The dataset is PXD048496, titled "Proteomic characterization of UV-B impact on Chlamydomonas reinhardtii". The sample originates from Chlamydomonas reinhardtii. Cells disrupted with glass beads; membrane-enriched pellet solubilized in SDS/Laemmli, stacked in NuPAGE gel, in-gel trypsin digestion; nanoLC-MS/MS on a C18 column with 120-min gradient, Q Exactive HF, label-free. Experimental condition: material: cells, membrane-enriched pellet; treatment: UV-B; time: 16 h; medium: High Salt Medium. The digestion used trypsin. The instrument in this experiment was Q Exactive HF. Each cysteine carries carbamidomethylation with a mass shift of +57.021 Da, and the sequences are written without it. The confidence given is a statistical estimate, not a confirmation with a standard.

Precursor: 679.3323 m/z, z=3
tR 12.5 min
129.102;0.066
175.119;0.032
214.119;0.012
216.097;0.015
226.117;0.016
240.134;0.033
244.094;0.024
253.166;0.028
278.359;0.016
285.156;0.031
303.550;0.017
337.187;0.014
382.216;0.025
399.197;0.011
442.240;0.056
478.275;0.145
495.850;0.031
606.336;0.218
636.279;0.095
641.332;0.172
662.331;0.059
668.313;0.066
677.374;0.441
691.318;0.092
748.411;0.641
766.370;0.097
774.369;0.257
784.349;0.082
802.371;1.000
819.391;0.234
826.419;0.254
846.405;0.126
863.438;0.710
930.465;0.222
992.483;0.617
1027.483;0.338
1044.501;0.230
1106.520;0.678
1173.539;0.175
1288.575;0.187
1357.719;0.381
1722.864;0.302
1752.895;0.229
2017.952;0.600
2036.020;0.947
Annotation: 175.119 y1 | 216.097 internal NE-CO | 244.094 internal NE | 253.166 b2-NH3 | 442.240 b4 | 478.275 y4 | 606.336 y5 | 636.279 b12-NH3²⁺ | 677.374 y6 | 748.411 y7 | 774.369 a8 | 784.349 b8-H2O | 802.371 b8 | 846.405 y8-NH3 | 863.438 y8 | 930.465 b9 | 992.483 y9 | 1027.483 b10-NH3 | 1044.501 b10 | 1106.520 y10 | 1173.539 b11 | 1288.575 b12
ID: LRGDSSGEKNEDAAQGFVR (0.99)
Mods: none | Theoretical neutral mass: 2034.9719 Da | Explained intensity: 63% | Organism: Chlamydomonas reinhardtii | Neutral mass: 2034.975 Da | Order taken from the database: L1-D4, S5-E8, G16-V18